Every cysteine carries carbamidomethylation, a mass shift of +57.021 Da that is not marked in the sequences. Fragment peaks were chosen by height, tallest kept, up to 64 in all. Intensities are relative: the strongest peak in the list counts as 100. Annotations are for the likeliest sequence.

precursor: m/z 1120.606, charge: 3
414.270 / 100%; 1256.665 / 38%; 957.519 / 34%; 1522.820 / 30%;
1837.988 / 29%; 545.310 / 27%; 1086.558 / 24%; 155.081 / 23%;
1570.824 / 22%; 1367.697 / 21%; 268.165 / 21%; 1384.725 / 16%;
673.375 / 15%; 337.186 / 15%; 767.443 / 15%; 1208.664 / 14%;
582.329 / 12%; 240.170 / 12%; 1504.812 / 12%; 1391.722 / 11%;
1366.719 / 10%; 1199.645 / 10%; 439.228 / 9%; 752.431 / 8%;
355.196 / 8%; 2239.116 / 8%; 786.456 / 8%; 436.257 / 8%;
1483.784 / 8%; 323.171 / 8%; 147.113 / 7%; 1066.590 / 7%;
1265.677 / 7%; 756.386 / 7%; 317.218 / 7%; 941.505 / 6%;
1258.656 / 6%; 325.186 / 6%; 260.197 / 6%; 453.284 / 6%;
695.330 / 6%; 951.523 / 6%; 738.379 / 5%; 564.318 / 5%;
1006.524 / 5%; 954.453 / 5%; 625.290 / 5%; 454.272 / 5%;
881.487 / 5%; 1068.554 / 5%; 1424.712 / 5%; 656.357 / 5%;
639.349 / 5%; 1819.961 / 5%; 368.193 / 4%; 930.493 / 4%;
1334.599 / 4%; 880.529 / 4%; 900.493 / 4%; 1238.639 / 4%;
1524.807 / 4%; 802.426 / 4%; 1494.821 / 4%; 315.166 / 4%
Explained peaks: 147.113 = y1, 260.197 = y2, 317.218 = y3, 414.270 = y4, 545.310 = y5, 673.375 = y6, 337.186 = y6++, 786.456 = y7, 900.493 = y8, 957.519 = y9, 1086.558 = y10, 1199.645 = y11, 1256.665 = y12, 1384.725 = y13, 1483.784 = y14, 1570.824 = y15, 1837.988 = y18, 315.166 = b4, 756.386 = b9, 941.505 = b11, 1208.664 = b14, 1265.677 = b15, 1522.820 = b18, 1068.554 = y10-H2O, 1366.719 = y13-H2O, 1367.697 = y13-NH3, 1819.961 = y18-H2O, 368.193 = b5-H2O, 439.228 = b6-H2O, 625.290 = b8-H2O, 738.379 = b9-H2O, 1391.722 = b17-H2O, 1504.812 = b18-H2O, 930.493 = b22-NH3++, 1494.821 = a18, 155.081 = internal GP, 268.165 = internal PAV, 325.186 = internal GPAV, 355.196 = internal GSLP
Leading candidate: GSLGAAGELKGPAVGGSLPGISVQGLEGNLQMPGIK (confidence 99%)
Calculated mass: 3358.7919 Da | Explained intensity: 79% | Backbone bonds with an ion: 21 of 35

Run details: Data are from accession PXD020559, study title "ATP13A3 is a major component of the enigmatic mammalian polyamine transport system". Source organism: Cricetulus griseus. The protein sample was treated with trypsin for digestion. The mass spectrometer was Q Exactive HF. Multiply charged fragments may be listed at their singly charged m/z, since the data were charge-deconvoluted.